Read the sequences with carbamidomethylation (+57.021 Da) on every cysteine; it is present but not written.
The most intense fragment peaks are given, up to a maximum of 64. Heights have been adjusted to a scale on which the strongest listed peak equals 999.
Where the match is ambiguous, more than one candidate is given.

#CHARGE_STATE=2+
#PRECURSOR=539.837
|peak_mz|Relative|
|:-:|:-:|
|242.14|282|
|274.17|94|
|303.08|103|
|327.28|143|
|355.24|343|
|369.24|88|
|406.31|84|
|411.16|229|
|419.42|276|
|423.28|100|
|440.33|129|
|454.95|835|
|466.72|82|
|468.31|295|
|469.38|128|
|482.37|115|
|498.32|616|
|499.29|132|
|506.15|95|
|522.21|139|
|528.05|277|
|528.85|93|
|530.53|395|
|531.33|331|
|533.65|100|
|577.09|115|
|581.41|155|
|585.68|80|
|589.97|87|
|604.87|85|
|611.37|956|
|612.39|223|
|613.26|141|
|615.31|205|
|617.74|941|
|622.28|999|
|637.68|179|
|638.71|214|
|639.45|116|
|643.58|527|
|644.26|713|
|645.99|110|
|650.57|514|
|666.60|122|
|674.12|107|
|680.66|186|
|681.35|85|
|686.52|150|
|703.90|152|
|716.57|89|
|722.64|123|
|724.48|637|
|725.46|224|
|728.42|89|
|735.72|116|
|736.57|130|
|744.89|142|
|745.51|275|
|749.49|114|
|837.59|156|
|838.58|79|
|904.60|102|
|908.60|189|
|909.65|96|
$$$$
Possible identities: {"AVALILSHVR": 0.99}
Mods: none
Molecular formula: C49H87N15O12
Monoisotopic mass: 1077.6659 Da
Intensity explained: 43%
Cleavages seen: 8 of 9
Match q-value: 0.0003
Neutral mass: 1077.659 Da
Order taken from the database: A1-V2
What each peak is:
| m/z | ion |
|---|---|
| 611.37 | y5 |
| 454.95 | y8^2 |
| 724.48 | y6 |
| 498.32 | y4 |
| 530.53 | prec-18^2 |
| 355.24 | b4 |
| 468.31 | b5 |
| 242.14 | b3 |
| 419.42 | y7^2 |
| 411.16 | y3 |
| 725.46 | y6 isotope |
| 612.39 | y5 isotope |
| 908.60 | y8 |
| 837.59 | y7 |
| 581.41 | b6 |
| 327.28 | a4 |
| 499.29 | y4 isotope |
| 469.38 | b5 isotope |
| 904.60 | b9 |
| 909.65 | y8 isotope |
| 274.17 | y2 |
| 838.58 | y7 isotope |

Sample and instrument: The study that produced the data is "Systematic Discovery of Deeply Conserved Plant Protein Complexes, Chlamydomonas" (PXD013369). This sample is of Chlamydomonas reinhardtii origin. Experimental condition: run type: fraction series; strain: UTEX 2337 (cell wall-less); material: whole cells; extract: nuclear extract (CelLytic PN kit); method: size exclusion fractionation (BioSep-SEC-s4000), Orbitrap Fusion; fraction: 34. Protein cleavage by trypsin. Fragment tolerance: 0.5 m/z.